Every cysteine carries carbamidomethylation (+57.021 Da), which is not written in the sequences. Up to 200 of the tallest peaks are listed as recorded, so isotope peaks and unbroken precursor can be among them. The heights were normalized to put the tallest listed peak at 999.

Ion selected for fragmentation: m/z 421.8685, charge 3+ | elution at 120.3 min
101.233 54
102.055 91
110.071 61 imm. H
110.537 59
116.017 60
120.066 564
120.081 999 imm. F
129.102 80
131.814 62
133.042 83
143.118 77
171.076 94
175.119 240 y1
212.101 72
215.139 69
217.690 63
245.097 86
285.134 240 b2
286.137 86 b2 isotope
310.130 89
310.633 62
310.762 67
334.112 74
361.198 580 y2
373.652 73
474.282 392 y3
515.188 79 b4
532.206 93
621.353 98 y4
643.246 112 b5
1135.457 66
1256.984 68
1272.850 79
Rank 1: FHDDQFLWR (99%)
Mods: none
Calculated monoisotopic mass: 1262.5833 Da
Bond coverage: 6 of 8
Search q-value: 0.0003
Protein match: Phytanoyl-CoA dioxygenase (LOC112290019, A9SWG7)
Taxon: Physcomitrium patens
Measured neutral mass: 1262.584 Da
Order not fixed by the main ion series: F1-H2

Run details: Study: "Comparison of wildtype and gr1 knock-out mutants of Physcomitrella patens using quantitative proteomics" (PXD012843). The sample derives from Physcomitrium patens. Conditions of this sample: material: protonema; treatment: high light; time: 1 h; mixed genotypes: wild type background (plastid roGFP2 sensor line) and gr1 knockout. Protein cleavage by trypsin. Instrument: Q Exactive (fragmentation by HCD).